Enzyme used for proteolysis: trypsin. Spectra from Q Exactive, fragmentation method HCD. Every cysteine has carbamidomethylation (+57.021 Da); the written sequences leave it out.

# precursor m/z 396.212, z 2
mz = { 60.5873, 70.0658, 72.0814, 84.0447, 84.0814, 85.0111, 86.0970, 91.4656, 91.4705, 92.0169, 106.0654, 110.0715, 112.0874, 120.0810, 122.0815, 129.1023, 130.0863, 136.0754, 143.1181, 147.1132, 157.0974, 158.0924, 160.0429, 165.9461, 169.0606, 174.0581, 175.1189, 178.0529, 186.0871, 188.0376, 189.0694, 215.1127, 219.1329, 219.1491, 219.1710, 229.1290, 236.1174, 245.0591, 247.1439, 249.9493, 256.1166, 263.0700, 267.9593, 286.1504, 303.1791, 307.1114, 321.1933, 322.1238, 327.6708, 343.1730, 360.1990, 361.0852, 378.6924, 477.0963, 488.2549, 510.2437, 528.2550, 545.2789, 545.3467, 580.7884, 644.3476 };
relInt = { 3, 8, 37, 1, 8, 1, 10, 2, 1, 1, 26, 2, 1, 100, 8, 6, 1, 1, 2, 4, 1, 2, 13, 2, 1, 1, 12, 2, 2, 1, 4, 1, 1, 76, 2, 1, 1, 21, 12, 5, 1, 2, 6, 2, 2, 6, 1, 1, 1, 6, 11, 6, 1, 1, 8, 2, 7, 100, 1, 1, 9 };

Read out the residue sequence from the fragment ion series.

The precursor ion at m/z 396.212 carries charge 2+, so its neutral mass is 790.409 Da.

The y series goes from the C-terminus, and its starting value is water plus a proton (19.018):
y1 175.1189: +156.1011 = R
y? 303.1791: +128.0602 = a gap that could be Q, or A + G
y? 360.1990: +57.0199 = G
y? 488.2549: +128.0559 = Q
y? 545.2789: +57.0240 = G
y? 644.3476: +99.0687 = V
Interval from the last y ion to the full peptide (MH+): 147.07 = F

Sequence with mass gaps: FVGQG[gap 128.0602]R.

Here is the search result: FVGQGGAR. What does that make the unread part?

128.0602 Da is GA, whose residues add up to 128.059.
Its calculated mass is 790.409 Da, and the precursor gives 790.409.

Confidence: confident
Fragment matches: 120.0810 = F immonium, 545.2789 = y6, 219.1491 = a2, 72.0814 = V immonium, 247.1439 = b2, 175.1189 = y1, 360.1990 = y4, 644.3476 = y7, 488.2549 = y5, 528.2550 = b6-H2O, 129.1023 = int VG-CO, 343.1730 = y4-NH3, 158.0924 = y1-NH3, 303.1791 = y3, 186.0871 = int GQ, 112.0874 = R-NH3 immonium, 84.0447 = Q-NH3 immonium, 236.1174 = y5-NH3 2+, 157.0974 = int VG